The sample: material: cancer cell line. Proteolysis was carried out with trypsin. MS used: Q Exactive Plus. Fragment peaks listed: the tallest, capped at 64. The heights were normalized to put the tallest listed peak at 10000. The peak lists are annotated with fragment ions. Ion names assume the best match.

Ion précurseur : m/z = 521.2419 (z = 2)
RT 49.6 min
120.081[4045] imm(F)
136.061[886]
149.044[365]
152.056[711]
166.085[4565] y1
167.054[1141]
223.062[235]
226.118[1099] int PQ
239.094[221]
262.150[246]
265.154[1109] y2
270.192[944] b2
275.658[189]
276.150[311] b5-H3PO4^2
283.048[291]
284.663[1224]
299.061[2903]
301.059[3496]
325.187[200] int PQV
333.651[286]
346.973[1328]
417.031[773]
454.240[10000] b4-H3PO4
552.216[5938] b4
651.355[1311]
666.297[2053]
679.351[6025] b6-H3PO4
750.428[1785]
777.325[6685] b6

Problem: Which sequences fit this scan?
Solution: RIS(+79.97)DPQVF
Assignment confidence: 99%
Competing matches: none found